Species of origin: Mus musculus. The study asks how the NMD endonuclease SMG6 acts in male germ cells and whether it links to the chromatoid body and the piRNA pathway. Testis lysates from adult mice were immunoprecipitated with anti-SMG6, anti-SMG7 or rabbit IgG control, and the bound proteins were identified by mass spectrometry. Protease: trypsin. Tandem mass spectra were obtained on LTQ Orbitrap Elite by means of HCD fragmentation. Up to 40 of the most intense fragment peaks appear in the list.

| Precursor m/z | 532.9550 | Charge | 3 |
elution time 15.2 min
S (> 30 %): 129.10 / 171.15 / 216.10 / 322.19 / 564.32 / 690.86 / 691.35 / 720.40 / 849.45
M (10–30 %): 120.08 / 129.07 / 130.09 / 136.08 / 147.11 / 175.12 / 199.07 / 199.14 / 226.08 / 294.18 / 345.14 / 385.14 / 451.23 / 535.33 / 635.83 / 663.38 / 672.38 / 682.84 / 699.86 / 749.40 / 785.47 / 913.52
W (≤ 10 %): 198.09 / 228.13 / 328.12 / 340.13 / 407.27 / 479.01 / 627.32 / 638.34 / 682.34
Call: VVQNNEQLHQLFK
Assignment confidence: 0.99
Modifications: none
Formula: C71H113N21O21
Bonds covered: 10 of 12
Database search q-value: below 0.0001
Order taken from the database: N4-E6
Fragment annotation: 171.15 a2; 691.35 y11-NH3²⁺; 129.10 y1-H2O; 690.86 y11-H2O²⁺; 147.11 y1; 199.14 b2; 672.38 y5; 294.18 y2; 635.83 y10²⁺; 120.08 imm. F; 699.86 y11²⁺; 749.40 y12²⁺; 535.33 y4; 130.09 y1-NH3; 785.47 y6; 913.52 y7; 627.32 y10-NH3²⁺; 407.27 y3; 228.13 int. VQ